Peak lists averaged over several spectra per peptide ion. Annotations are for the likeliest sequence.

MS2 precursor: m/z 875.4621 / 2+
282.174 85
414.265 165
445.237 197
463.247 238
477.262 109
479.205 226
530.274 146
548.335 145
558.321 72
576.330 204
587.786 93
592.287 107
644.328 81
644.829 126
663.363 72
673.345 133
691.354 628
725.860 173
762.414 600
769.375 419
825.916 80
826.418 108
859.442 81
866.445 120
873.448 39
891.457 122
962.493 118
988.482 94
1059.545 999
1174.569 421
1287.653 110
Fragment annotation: 414.265 (y4), 762.414 (y7), 891.457 (y8), 962.493 (y9), 1059.545 (y10), 530.274 (y10++), 1174.569 (y11), 587.786 (y11++), 1287.653 (y12), 644.328 (y12++), 725.860 (y13++), 769.375 (y14++), 825.916 (y15++), 463.247 (b4), 576.330 (b5), 691.354 (b6), 859.442 (b8), 988.482 (b9), 873.448 (y8-H2O), 282.174 (b3-H2O), 445.237 (b4-H2O), 558.321 (b5-H2O), 673.345 (b6-H2O), 548.335 (a5), 663.363 (a6), 866.445 (prec-H2O++), 477.262 (int LSYL), 479.205 (int SYLD), 644.829 (y12++ M+1), 826.418 (y15++ M+1)
Matches:
#1 VLSYLDPAEPNHGPLK (prob. 99%)
PTMs: none
Molecular formula: C80H124N20O24
Calculated mass: 1748.9097 Da
Backbone bonds with an ion: 10 of 15
Residues the ladder does not order: P10-H12, G13-K16

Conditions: The sample originates from Zea mays. Which fragmentation method? CID.